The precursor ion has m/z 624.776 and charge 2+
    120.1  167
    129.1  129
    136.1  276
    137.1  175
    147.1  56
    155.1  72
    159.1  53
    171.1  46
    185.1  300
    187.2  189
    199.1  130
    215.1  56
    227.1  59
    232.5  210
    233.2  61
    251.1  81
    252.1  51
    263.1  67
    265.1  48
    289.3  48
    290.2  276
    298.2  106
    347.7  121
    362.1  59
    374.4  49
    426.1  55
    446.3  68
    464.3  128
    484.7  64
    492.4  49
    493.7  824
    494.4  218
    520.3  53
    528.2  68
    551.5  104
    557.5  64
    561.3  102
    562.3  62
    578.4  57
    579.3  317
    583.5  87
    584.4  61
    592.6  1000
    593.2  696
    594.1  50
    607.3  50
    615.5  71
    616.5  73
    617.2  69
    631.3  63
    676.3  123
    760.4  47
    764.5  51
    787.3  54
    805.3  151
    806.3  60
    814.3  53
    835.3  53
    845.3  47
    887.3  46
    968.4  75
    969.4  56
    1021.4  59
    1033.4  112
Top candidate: M(ox)DYEDDR(+10)LR(+10)
P(correct): 0.99
Mods: oxidation on M1, a heavy SILAC label on R7 and a heavy SILAC label on R9
Calculated mass: 1247.5355 Da
Intensity explained: 39%
Cleavages seen: 8 of 8
From protein: Matrin-3 (MATR3, P43243)
Residues: 217-225
Observed mass: 1247.537 Da
Residues whose order the peaks leave open: none
Fragment assignments: 493.7 is y7^2 | 579.3 is y4 | 185.1 is y1 | 136.1 is imm. Y | 290.2 is y4^2 | 120.1 is a1 | 805.3 is y6-H2O | 464.3 is y3 | 676.3 is y5-H2O | 347.7 is y5^2 | 298.2 is y2 | 551.5 is y8^2 | 561.3 is y4-H2O | 968.4 is y7-H2O | 446.3 is y3-H2O | 263.1 is b2 | 426.1 is b3

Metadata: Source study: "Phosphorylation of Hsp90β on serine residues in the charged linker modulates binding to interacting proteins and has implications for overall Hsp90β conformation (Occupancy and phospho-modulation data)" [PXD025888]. Organism(s): Homo sapiens. Spectra from Orbitrap Fusion. Fragment masses are of low resolution, good to about 0.5 m/z.